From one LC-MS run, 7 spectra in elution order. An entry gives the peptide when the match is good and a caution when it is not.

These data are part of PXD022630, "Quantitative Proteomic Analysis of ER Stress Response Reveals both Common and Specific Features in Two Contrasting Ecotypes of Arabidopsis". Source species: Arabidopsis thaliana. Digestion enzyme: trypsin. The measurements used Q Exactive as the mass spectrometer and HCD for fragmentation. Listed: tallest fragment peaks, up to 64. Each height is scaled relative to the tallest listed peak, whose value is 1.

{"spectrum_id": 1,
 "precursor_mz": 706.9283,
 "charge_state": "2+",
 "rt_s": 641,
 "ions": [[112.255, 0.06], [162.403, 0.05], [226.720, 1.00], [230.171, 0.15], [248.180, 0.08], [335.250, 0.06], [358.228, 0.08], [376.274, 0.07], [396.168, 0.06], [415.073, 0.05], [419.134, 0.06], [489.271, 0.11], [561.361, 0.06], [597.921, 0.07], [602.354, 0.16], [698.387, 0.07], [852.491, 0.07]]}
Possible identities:
1) (+229.16)-QMLIHQGK(+229.16) | 0.90
Elemental formula: C57[13C]8H111N15[15N]2O15S
Stretches of unproven order: I4-H5, Q6-G7
Fragment matches:
376.274,y1
561.361,y3
358.228,b1
489.271,b2
602.354,b3
852.491,b5
230.171,whole tag

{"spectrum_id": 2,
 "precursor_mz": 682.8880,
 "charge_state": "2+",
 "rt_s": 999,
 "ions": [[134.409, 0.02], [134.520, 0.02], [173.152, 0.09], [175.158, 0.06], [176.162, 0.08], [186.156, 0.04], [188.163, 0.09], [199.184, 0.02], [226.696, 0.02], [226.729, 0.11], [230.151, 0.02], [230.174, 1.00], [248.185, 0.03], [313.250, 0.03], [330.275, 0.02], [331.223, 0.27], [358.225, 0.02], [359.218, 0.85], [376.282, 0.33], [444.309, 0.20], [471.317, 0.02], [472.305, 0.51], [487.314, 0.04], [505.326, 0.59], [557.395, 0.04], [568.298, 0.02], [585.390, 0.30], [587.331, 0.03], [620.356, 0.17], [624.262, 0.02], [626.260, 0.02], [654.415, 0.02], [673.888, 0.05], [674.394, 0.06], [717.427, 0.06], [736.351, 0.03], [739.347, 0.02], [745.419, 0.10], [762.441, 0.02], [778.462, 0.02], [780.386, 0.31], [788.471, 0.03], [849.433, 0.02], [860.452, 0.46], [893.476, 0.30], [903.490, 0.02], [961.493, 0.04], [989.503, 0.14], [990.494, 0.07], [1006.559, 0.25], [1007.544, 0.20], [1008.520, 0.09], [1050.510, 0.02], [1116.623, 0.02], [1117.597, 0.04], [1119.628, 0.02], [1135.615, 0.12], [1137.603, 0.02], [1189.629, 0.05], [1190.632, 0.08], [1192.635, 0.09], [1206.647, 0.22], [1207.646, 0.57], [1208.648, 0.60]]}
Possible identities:
1) (+229.16)-EILC(+57.02)DEK(+229.16) | 0.95
Elemental formula: C53[13C]8H103N11[15N]2O19S
Stretches of unproven order: none
Fragment matches:
376.282,y1
505.326,y2
620.356,y3
780.386,y4
893.476,y5
1006.559,y6
359.218,b1
472.305,b2
585.390,b3
745.419,b4
860.452,b5
989.503,b6
487.314,y2-H2O
331.223,a1
444.309,a2
557.395,a3
717.427,a4
961.493,a6
673.888,prec-H2O++
230.174,whole tag
674.394,prec-H2O++ isotope
990.494,b6 isotope

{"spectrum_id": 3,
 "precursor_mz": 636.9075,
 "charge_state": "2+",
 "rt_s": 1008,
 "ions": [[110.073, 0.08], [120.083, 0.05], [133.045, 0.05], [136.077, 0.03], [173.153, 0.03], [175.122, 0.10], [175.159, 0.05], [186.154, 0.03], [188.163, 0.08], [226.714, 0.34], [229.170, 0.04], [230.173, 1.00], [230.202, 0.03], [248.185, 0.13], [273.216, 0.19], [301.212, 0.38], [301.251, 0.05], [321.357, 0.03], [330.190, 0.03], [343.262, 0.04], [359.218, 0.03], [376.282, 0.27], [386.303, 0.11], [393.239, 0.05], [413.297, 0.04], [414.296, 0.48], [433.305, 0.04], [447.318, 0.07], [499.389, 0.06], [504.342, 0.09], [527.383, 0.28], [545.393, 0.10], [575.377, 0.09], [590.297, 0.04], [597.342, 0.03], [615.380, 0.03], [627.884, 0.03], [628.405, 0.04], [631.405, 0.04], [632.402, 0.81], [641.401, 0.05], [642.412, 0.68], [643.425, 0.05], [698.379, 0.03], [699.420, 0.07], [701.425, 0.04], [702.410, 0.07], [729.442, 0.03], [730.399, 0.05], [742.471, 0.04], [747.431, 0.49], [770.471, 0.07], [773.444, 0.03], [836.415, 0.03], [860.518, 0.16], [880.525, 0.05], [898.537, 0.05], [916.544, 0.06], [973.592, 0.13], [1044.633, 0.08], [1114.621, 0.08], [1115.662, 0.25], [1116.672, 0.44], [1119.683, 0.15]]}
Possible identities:
1) (+229.16)-ALLNGAQK(+229.16) | 0.90
Elemental formula: C51[13C]8H103N13[15N]2O15
Stretches of unproven order: none
Fragment matches:
376.282,y1
504.342,y2
575.377,y3
632.402,y4
301.212,b1
414.296,b2
527.383,b3
615.380,y4-NH3
880.525,b7-NH3
273.216,a1
386.303,a2
499.389,a3
628.405,prec-NH3++
230.173,whole tag

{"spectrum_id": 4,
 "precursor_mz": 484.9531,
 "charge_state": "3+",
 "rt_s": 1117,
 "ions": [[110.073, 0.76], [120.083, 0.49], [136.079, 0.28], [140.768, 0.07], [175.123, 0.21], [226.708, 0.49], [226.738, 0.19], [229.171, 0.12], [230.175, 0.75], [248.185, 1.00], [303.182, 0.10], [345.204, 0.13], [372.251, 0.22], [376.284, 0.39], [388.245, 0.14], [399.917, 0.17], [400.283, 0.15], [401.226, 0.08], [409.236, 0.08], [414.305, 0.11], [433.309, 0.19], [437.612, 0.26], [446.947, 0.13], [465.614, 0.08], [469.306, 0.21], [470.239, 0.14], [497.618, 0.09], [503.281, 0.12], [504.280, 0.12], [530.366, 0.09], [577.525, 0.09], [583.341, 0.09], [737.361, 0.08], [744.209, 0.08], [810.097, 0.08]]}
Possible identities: unassigned

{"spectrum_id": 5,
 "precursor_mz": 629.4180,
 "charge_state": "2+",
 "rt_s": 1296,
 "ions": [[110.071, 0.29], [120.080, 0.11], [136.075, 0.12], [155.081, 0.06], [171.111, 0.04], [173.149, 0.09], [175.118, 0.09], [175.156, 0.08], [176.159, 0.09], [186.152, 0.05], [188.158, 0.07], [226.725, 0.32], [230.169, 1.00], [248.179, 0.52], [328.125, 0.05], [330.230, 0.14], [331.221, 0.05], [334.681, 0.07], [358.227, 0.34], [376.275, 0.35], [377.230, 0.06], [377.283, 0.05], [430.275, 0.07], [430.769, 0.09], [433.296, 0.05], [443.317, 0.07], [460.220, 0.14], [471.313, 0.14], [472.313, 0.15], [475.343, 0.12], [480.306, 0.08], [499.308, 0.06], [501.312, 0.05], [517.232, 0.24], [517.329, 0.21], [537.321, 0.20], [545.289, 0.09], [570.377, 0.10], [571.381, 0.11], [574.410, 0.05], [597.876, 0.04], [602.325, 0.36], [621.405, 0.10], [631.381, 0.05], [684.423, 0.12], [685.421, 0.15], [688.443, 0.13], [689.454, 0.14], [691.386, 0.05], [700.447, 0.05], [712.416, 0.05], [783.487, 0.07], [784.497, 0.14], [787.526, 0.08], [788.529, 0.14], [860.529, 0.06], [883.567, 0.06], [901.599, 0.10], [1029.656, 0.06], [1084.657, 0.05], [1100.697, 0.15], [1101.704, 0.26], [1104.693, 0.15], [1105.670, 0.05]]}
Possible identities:
1) (+229.16)-QIVNVVK(+229.16) | 0.90
Elemental formula: C52[13C]8H106N12[15N]2O14
Stretches of unproven order: none
Fragment matches:
376.275,y1
475.343,y2
574.410,y3
688.443,y4
787.526,y5
358.227,b1
471.313,b2
570.377,b3
684.423,b4
783.487,b5
883.567,y6-NH3
330.230,a1
443.317,a2
230.169,whole tag
377.283,y1 isotope

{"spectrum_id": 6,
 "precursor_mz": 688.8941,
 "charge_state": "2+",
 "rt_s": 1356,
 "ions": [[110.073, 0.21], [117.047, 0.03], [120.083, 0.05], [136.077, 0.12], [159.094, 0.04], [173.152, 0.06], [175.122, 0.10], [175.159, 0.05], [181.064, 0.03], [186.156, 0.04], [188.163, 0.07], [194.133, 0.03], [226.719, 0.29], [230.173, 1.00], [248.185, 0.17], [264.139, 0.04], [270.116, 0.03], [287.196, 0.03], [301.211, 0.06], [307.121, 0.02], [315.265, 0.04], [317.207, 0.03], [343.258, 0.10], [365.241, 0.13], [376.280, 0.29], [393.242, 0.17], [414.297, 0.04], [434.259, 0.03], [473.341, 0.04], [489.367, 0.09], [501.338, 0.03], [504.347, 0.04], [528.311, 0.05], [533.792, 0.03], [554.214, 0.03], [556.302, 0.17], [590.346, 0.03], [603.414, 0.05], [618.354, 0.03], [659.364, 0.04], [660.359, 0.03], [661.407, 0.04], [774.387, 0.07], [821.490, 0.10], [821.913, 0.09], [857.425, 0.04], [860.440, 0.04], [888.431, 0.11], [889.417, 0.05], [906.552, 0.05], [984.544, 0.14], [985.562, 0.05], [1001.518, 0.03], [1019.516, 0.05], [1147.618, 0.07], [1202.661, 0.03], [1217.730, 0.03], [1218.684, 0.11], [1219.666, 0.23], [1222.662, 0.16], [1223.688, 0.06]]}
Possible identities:
1) (+229.16)-YYMSNLK(+229.16) | 0.90
Elemental formula: C58[13C]8H103N11[15N]2O16S
Stretches of unproven order: M3-S4
Fragment matches:
376.280,y1
489.367,y2
603.414,y3
821.490,y5
984.544,y6
393.242,b1
556.302,b2
774.387,b4
888.431,b5
1001.518,b6
365.241,a1
528.311,a2
659.364,a3
860.440,a5
136.077,immonium Y
230.173,whole tag
660.359,a3 isotope
985.562,y6 isotope

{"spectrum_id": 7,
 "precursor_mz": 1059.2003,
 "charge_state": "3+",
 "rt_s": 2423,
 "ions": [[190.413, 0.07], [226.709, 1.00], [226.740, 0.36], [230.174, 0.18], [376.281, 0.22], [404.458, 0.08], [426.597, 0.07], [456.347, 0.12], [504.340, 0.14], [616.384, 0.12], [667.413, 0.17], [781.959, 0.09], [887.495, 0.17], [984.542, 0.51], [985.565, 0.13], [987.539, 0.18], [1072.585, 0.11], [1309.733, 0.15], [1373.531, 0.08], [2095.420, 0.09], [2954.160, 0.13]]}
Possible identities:
1) (+229.16)-IIC(+57.02)PGC(+57.02)GIFM(+15.99)QDNDPDLPGYYQK(+229.16) | 0.90
Elemental formula: C135[13C]8H217N31[15N]2O42S3
Stretches of unproven order: I1-I2, P4-G7, I8-D14, P15-L17, G19-Y20
Fragment matches:
376.281,y1
504.340,y2
667.413,y3
887.495,y5
984.542,y6
1309.733,y9
456.347,b2
616.384,b3
987.539,b7
230.174,whole tag